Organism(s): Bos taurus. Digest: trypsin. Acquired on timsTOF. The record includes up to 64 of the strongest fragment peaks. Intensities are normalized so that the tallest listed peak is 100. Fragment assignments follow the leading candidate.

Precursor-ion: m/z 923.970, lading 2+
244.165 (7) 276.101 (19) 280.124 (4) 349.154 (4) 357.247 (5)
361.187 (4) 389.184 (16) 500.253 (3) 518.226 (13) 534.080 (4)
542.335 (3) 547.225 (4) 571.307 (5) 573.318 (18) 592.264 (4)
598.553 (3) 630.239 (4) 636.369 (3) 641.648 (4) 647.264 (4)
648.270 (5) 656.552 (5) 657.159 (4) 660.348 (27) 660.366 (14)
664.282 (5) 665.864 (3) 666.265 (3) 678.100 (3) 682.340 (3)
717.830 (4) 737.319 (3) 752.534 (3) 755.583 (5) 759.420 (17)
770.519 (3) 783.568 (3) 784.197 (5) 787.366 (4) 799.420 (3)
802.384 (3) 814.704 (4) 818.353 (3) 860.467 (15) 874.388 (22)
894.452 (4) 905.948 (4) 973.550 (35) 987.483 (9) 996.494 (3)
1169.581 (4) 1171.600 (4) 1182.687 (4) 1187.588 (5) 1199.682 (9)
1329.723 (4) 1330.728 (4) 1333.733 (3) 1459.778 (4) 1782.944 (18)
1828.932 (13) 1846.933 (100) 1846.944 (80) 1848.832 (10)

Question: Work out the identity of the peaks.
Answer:
244.165 y2
276.101 b2
357.247 y3
361.187 a3
389.184 b3
518.226 b4
573.318 y5
630.239 b5-NH3
647.264 b5
660.348 y6
759.420 y7
860.467 y8
874.388 b7
973.550 y9
987.483 b8
1169.581 b10-H2O
1182.687 y11-H2O
1187.588 b10
1329.723 y12
1330.728 y12 M+1
1846.933 precursor

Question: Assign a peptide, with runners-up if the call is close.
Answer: M[Oxidation]QLEEQVLTVSSEIPK
Confidence in the match: firm, 99%
Other possibilities: nothing close